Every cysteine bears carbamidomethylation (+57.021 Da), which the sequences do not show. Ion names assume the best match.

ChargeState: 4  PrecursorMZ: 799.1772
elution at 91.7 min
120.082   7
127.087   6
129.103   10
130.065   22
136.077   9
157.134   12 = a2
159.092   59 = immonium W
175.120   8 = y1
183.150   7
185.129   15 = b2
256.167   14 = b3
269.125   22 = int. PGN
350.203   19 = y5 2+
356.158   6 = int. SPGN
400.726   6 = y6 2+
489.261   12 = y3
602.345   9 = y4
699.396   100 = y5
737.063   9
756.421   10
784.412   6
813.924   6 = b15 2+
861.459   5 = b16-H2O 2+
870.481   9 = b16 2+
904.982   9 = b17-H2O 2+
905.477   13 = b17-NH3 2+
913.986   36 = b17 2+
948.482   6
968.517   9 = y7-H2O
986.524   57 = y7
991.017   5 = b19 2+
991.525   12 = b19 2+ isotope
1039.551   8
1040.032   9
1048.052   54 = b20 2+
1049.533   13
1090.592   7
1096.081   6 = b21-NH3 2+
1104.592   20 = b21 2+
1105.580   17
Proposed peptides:
- ALALDESKNEVRVNSISPGNIWTPLWQR	90%
Modifications: none
Molecular formula: C142H225N41O43
Monoisotopic mass: 3192.6680 Da
Protein: L-fucose dehydrogenase-like (LOC110078559, A0A6J0TLX0)
Neutral mass: 3192.680 Da
Order not shown by the fragments: A1-L2, L4-S15, P18-G19, W26-Q27

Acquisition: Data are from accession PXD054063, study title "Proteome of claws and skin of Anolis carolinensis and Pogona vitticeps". The study's record names Anolis carolinensis and Pogona vitticeps. Conditions of this sample: material: back skin. Proteins were cut into peptides with trypsin. Setup: Orbitrap Exploris 480, HCD.